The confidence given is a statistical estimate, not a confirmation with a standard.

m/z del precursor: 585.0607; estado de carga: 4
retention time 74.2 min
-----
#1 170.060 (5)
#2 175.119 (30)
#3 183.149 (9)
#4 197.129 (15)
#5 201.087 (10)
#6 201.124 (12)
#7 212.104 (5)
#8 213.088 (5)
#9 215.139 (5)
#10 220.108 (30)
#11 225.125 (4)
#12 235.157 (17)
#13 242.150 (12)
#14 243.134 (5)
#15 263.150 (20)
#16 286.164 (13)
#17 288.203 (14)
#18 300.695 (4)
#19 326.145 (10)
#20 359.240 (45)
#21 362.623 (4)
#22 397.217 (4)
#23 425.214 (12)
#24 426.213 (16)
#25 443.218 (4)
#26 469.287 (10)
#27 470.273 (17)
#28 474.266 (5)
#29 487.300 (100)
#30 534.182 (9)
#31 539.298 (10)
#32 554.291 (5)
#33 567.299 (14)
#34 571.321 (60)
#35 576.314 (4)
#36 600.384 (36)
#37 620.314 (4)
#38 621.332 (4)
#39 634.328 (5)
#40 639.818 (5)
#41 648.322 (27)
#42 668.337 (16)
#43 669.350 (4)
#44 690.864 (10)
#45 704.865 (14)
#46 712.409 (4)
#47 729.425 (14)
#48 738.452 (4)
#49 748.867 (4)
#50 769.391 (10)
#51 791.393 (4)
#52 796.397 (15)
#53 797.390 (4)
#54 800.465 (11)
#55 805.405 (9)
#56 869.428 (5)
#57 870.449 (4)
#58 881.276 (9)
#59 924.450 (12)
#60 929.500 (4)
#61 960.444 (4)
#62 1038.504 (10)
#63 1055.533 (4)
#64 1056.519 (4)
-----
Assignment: (+26)-VHYLEQQNKEIEAEIQALR
Match probability: 0.85
Also possible: none found
Modifications: an acetaldehyde adduct on the N-terminus
Monoisotopic mass: 2336.2125 Da
Error: +0.5 ppm
Bonds covered: 16 of 18
Neutral mass: 2336.214 Da
Residues the ladder does not order: V1-H2, K9-E10
Peak annotations: y1 = 175.119, int EA = 201.087, int LE-CO = 215.139, int LE-H2O = 225.125, a2 = 235.157, int IQ = 242.150, int LE = 243.134, b2 = 263.150, y2 = 288.203, y5(2+) = 300.695, y3 = 359.240, b3 = 426.213, y4-H2O = 469.287, y4-NH3 = 470.273, y4 = 487.300, b4 = 539.298, y5 = 600.384, b10(2+) = 648.322, b5 = 668.337, b11(2+) = 704.865, y6 = 729.425, b12(2+) = 769.391, b6 = 796.397, y7 = 800.465, b14(2+) = 869.428, b7 = 924.450, y8 = 929.500, b8 = 1038.504

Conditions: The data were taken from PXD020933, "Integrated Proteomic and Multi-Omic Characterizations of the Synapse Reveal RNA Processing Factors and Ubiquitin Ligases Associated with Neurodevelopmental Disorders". The study covers Homo sapiens and Mus musculus. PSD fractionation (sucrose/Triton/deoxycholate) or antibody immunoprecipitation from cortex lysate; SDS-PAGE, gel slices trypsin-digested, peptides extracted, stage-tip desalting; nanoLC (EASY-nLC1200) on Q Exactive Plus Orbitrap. The sample: strain: hiPSC-derived induced neurons; material: induced neurons; time: 3 weeks; extract: postsynaptic density fraction. Enzyme: trypsin. For these spectra the fragmentation method was HCD.